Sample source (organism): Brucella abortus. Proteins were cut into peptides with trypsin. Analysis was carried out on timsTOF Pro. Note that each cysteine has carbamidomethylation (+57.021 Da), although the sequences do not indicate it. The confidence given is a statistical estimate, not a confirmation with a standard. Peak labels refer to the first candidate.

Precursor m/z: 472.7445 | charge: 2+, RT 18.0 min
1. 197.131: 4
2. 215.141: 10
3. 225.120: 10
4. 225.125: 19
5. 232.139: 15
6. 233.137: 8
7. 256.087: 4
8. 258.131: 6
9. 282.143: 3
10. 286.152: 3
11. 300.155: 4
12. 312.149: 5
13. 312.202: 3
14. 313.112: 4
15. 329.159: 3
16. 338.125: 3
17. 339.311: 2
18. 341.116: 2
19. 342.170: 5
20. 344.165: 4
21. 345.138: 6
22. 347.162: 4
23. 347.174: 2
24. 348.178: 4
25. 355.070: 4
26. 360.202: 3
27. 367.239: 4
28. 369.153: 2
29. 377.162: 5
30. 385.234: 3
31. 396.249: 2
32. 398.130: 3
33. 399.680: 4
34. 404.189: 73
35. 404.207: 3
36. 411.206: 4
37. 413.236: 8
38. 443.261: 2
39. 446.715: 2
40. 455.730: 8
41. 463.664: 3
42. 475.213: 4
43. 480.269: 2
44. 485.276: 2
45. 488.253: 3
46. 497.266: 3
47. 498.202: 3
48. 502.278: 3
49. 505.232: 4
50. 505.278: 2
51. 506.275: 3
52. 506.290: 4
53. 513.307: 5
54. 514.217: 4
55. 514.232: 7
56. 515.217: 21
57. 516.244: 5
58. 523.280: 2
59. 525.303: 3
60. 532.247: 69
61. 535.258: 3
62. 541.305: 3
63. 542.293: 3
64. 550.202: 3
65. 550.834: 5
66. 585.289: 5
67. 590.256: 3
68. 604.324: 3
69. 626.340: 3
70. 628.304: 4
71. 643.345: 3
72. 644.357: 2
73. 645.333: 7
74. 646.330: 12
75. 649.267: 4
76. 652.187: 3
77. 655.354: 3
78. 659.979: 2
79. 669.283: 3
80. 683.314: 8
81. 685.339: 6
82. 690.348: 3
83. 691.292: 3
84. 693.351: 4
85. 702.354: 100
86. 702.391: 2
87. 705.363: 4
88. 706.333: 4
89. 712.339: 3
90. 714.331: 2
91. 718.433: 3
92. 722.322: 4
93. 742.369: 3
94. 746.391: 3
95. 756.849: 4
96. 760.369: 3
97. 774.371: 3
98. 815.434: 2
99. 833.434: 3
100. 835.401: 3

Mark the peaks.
{"a2": 215.141, "b2-H2O": 225.125, "y2": 232.139, "b3-H2O": 282.143, "b3": 300.155, "y3-H2O": 329.159, "y3": 347.162, "y4": 404.189, "b4": 413.236, "a5": 513.307, "y5-NH3": 515.217, "b5-H2O": 523.280, "y5": 532.247, "b5": 541.305, "y6-NH3": 628.304, "y6": 645.333, "y7-NH3": 685.339, "y7": 702.354, "y8": 815.434}

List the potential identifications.
1) ELGLQGN[Deamidated]GR (prob. 98%)